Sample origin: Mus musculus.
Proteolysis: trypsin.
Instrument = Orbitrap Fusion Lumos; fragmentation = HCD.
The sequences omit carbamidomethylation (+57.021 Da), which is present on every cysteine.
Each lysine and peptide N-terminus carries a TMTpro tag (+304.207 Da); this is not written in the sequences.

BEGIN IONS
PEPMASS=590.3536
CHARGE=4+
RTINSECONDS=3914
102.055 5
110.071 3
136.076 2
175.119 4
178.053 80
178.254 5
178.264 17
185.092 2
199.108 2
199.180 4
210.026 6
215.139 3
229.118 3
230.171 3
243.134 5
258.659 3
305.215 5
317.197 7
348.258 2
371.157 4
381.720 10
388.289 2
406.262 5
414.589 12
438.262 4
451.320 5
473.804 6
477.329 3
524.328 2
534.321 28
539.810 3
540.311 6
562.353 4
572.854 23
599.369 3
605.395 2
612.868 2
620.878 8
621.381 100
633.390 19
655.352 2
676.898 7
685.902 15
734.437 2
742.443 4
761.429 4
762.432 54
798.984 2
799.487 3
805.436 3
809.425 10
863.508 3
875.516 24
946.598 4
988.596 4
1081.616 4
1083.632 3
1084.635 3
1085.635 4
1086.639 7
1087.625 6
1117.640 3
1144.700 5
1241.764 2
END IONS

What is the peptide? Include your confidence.
TQVELLEPPTPELKR (prob. 99%)

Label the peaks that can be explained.
y8++ 621.381
b4 762.432
b2 534.321
b5 875.516
y7++ 572.854
b3 633.390
y9++ 685.902
y8+++ 414.589
y9-H2O++ 676.898
y5++ 473.804
E immonium 102.055
y7 1144.700
intact tag 305.215
b1 406.262
internal EL 243.134
y5 946.598
b6 988.596
y10++ 742.443
y1 175.119
b7 1117.640
internal VE 229.118
y11++ isotope 799.487
internal EL-CO 215.139
b14-H2O++ 1083.632
y12++ 863.508
a3 605.395
a4 734.437
internal PT 199.108
y6++ 524.328
y8-NH3++ 612.868
y11++ 798.984
y8 1241.764

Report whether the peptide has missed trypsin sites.
Missed cleavages: 1; C-terminal to K14.

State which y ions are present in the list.
y1, y5, y6, y7, y8, y9, y10, y11 and y12.

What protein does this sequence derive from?
Glycogen [starch] synthase, muscle (Gys1, Q9Z1E4), residues 75 to 89.